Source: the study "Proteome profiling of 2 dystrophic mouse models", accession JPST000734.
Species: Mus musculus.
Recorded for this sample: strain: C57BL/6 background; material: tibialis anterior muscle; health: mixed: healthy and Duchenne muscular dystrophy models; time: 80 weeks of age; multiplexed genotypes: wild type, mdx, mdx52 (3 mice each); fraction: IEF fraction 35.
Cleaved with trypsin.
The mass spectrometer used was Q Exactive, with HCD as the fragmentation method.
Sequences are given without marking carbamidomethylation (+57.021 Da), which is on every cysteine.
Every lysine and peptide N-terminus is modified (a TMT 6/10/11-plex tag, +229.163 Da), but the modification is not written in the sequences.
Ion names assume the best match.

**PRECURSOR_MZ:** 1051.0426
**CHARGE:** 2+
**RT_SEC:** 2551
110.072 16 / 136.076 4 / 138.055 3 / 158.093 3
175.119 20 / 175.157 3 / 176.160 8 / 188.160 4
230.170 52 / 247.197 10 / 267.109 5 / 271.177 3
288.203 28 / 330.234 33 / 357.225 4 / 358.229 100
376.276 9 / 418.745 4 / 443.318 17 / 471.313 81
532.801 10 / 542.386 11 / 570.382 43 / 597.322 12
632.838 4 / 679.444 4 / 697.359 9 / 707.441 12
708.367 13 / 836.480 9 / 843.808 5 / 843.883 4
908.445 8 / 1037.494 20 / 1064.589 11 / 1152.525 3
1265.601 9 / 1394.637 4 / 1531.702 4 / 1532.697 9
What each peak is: 358.229 -> b1; 471.313 -> b2; 230.170 -> whole tag; 570.382 -> b3; 330.234 -> a1; 288.203 -> y2; 1037.494 -> y8; 175.119 -> y1; 443.318 -> a2; 110.072 -> imm(H); 708.367 -> y5; 707.441 -> b4; 597.322 -> b8^2; 1064.589 -> b7; 542.386 -> a3; 532.801 -> b7^2; 697.359 -> b10^2; 836.480 -> b5; 1265.601 -> y10; 908.445 -> y7; 267.109 -> internal HE; 679.444 -> a4; 1531.702 -> y12; 136.076 -> imm(Y); 632.838 -> b9^2; 1394.637 -> y11; 158.093 -> y1-NH3; 1152.525 -> y9; 271.177 -> y2-NH3
Candidates, best first:
#1 QLVHELDEAEYQEIR | secure
Elemental formula: C89[13C]4H146N23[15N]O31 | Mass error: +0.8 ppm | Cleavages seen: 12 of 14 | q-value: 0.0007 | Protein: Proteasome activator complex subunit 1 (Psme1, P97371) | Organism: Mus musculus | Observed mass: 2100.071 Da